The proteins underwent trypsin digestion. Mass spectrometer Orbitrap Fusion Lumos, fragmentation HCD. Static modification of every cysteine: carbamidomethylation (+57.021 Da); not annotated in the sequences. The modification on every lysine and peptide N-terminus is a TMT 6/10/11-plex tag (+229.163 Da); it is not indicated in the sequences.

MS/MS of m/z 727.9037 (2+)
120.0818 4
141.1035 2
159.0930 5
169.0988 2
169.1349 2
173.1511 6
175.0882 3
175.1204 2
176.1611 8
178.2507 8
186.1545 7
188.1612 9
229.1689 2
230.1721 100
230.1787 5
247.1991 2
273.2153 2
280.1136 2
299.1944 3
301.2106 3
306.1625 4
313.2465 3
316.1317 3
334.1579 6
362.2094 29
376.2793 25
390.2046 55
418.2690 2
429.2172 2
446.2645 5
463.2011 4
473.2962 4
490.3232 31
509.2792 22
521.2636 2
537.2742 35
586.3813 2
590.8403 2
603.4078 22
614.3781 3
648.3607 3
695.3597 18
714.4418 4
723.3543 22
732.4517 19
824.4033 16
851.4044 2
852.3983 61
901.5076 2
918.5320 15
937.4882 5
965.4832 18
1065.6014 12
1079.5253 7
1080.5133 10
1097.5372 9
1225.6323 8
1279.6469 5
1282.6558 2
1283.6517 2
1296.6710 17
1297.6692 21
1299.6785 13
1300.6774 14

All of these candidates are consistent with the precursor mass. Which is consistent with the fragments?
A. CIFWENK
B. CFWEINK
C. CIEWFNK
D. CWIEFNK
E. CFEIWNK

B, that is, CFWEINK.

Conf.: confident
Annotation:
tag ion: 230.1721
b4: 852.3983
b1: 390.2046
b2: 537.2742
y2: 490.3232
a1: 362.2094
y1: 376.2793
y3: 603.4078
b3: 723.3543
a2: 509.2792
y4: 732.4517
a3: 695.3597
b5: 965.4832
a4: 824.4033
y5: 918.5320
y6: 1065.6014
b6: 1079.5253
int. FW: 334.1579
imm W: 159.0930
a5: 937.4882
y2-NH3: 473.2962
imm F: 120.0818
int. FWE: 463.2011
int. FW-CO: 306.1625
y4-H2O: 714.4418
int. WE: 316.1317
y3-NH3: 586.3813
int. WEI: 429.2172
y5-NH3: 901.5076